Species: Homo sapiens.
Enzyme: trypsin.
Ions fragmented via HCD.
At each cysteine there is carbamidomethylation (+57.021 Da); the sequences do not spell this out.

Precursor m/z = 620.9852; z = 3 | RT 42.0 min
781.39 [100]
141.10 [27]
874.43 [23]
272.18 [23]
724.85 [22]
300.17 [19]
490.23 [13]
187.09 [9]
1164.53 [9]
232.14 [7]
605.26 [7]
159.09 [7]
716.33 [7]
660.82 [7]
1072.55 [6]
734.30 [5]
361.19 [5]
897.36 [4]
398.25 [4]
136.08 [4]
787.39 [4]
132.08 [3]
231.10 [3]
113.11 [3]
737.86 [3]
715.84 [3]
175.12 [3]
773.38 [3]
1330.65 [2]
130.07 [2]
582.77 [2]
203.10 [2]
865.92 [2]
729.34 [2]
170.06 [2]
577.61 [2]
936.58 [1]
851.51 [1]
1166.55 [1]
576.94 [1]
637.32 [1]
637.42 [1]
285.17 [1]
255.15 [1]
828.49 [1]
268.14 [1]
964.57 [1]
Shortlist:
* LWIQRPGIYEDEEGR [0.99]
Molecular formula: C83H125N23O26
Calculated monoisotopic mass: 1859.9166 Da
Protein match: T-cell leukemia/lymphoma protein 1B (TCL1B, O95988)
Residues: 16-30
Species: Homo sapiens
Precursor neutral mass: 1859.934 Da
Order not fixed by the main ion series: P6-I8
Peak labels: Y immonium (136.08), W immonium (159.09), y1 (175.12), y2 (232.14), a2 (272.18), int(QR) (285.17), b2 (300.17), y3 (361.19), int(IQR) (398.25), y4 (490.23), y10^2+ (582.77), y5 (605.26), y11^2+ (660.82), y12-H2O^2+ (715.84), y12-NH3^2+ (716.33), y12^2+ (724.85), y6 (734.30), y13^2+ (781.39), y14-NH3^2+ (865.92), y14^2+ (874.43), y7 (897.36), a8 (936.58), b8 (964.57), y10 (1164.53)